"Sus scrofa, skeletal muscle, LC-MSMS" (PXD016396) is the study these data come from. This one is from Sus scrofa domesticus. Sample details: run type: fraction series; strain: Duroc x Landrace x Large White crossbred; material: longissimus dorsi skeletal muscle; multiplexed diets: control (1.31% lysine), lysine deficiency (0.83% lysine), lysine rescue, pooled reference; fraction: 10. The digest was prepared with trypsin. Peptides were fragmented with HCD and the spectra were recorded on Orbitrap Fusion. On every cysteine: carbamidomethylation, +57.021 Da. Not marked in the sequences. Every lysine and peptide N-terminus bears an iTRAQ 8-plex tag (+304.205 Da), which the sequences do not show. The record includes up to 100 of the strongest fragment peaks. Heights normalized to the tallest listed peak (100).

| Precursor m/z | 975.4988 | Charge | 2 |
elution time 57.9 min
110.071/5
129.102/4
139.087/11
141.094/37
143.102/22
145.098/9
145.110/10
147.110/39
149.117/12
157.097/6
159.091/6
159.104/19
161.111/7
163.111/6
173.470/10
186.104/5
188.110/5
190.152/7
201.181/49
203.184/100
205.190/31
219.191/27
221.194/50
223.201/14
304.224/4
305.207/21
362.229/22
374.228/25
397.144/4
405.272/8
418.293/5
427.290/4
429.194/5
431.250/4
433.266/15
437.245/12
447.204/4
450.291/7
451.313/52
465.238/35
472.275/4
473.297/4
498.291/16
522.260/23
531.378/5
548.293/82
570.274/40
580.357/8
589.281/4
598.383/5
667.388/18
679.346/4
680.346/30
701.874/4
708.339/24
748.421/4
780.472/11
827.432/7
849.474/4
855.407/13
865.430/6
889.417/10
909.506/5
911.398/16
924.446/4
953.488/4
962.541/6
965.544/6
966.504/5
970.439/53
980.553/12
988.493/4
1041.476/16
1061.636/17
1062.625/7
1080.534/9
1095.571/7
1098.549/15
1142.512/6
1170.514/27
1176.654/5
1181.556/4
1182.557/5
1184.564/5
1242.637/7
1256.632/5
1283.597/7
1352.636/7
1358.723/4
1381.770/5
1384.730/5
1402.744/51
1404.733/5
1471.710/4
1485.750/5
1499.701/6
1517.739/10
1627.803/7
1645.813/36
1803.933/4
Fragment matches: y1 (451.313); y2 (580.357); y3 (667.388); y4 (780.472); y5 (909.506); y6 (980.553); y7 (1095.571); y7^2 (548.293); y8 (1242.637); y10 (1485.750); b1 (465.238); b2 (522.260); b3 (708.339); b4 (855.407); b5 (970.439); b6 (1041.476); b7 (1170.514); b8 (1283.597); y6-H2O (962.541); b9-H2O (1352.636); a1 (437.245); a3 (680.346); a7 (1142.512); prec-H2O^2 (966.504); internal-DAEL (429.194); imm(W) (159.091)
Candidate peptides:
#1 CGWFDAELSEK (prob. 99%)
Calculated mass: 1948.9814 Da; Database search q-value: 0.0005; Observed mass: 1948.983 Da; Order not fixed by the main ion series: none